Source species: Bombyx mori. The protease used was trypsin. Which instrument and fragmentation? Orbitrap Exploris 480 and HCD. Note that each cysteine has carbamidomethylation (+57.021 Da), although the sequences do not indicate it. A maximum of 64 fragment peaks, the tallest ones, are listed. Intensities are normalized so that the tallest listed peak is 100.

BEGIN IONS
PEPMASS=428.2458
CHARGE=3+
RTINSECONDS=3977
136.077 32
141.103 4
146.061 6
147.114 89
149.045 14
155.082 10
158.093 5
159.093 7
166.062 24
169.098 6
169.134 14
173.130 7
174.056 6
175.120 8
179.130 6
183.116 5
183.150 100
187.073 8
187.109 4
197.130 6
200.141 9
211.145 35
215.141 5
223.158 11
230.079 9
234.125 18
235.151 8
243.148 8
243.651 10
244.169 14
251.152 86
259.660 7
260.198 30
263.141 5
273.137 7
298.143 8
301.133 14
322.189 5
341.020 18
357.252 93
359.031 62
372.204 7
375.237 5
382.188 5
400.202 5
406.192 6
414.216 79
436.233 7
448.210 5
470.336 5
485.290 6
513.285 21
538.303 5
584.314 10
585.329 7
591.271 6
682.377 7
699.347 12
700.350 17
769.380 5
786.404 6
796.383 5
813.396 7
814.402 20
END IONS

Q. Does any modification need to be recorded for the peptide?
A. No, none.

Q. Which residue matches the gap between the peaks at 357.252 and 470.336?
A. Gap: 113.084 | Match: leucine or isoleucine (L/I) | Residue mass: 113.084

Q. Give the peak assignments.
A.
imm Y: 136.077
y1: 147.114
y3(2+): 179.130
internal-IP-CO: 183.150
internal-AD: 187.073
internal-IP: 211.145
a2: 223.158
internal-DN: 230.079
b2: 251.152
y2: 260.198
internal-YV: 263.141
internal-HY-CO: 273.137
internal-HY: 301.133
y3: 357.252
internal-HYV: 400.202
b3: 414.216
y4: 470.336
a4: 485.290
b4: 513.285
y10(2+): 585.329
y6-NH3: 682.377
b6: 699.347
b7: 813.396

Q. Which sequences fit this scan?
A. IHYVADNIPIK
Confidence: confident, 99%
Other contenders: none

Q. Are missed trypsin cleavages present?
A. No.

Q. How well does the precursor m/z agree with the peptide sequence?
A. The calculated m/z equals 428.2433; accordingly, the error equals +5.8 ppm.